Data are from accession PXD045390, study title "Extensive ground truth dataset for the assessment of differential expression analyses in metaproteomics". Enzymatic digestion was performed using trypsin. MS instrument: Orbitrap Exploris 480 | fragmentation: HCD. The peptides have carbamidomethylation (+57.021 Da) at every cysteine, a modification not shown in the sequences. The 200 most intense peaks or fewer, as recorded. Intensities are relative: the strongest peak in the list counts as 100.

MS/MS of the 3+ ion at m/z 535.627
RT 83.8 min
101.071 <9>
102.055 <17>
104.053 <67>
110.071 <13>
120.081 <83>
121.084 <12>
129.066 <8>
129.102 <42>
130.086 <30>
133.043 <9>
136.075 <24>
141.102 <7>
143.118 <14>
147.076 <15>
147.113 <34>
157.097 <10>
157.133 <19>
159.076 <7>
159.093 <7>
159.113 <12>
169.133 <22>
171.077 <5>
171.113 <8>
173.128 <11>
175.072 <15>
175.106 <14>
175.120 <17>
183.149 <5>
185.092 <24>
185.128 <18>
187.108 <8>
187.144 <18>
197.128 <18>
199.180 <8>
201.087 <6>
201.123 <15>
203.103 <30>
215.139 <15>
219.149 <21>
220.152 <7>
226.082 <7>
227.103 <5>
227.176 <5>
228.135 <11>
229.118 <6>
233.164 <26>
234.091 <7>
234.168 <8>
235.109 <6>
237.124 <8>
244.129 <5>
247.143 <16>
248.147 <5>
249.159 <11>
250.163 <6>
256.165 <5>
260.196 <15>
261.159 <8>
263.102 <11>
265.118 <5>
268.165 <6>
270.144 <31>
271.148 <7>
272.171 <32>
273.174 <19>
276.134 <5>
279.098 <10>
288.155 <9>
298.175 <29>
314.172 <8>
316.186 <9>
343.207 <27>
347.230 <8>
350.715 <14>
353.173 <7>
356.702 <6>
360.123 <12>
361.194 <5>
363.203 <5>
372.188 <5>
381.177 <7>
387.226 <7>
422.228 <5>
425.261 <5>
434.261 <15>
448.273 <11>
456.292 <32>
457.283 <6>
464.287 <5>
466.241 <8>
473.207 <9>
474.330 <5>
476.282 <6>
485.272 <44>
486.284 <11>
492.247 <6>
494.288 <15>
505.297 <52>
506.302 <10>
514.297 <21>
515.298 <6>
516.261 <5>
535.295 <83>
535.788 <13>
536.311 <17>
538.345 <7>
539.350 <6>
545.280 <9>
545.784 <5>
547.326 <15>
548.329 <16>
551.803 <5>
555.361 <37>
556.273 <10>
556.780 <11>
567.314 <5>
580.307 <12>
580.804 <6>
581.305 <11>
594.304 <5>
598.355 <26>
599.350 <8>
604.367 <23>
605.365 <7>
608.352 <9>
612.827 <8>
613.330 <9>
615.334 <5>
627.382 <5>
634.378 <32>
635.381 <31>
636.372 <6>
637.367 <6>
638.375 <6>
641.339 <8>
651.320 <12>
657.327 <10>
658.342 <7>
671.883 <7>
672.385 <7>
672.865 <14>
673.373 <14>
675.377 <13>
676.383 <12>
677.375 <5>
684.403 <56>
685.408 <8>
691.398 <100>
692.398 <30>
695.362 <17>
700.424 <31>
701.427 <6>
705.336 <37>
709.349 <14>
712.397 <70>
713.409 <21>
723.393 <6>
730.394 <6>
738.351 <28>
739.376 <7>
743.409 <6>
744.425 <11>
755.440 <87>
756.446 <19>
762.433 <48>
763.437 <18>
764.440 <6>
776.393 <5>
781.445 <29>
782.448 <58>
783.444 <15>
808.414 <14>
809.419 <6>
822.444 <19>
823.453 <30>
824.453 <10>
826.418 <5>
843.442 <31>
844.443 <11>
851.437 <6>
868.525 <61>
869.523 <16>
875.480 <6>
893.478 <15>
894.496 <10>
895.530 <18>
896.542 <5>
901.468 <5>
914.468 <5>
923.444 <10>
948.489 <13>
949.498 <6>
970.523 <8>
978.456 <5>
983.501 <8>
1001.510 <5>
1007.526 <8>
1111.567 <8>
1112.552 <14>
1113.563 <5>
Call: KDGAIINMASVASSIK (prob. 99%)
Monoisotopic mass: 1603.8603 Da
Explained intensity: 28%
Bond coverage: 13 of 15
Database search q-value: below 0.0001
Observed mass: 1603.859 Da
Order not fixed by the main ion series: K1-D2, G3-A4
Annotation:
104.053: imm(M)
129.102: y1-H2O
130.086: y1-NH3
147.113: y1
227.103: b2-NH3
244.129: b2
260.196: y2
347.230: y3
356.702: b7^2
372.188: b4
422.228: b8^2
434.261: y4
485.272: b5
492.247: b10-H2O^2
505.297: y5
506.302: y5+i
551.803: y11-H2O^2
598.355: b6
604.367: y6
605.365: y6+i
672.865: y14-NH3^2
684.403: a7
685.408: a7+i
691.398: y7
692.398: y7+i
712.397: b7
744.425: y8-H2O
762.433: y8
763.437: y8+i
764.440: y8+2i
826.418: b8-NH3
843.442: b8
844.443: b8+i
893.478: y9
914.468: b9
983.501: b10-H2O
1001.510: b10
1007.526: y10
Another precursor seems to contribute: SSLFSVSTLK/2 at m/z 534.80, with b2 175.072, b3 288.155, y4 448.273, y6 634.378, y7 781.445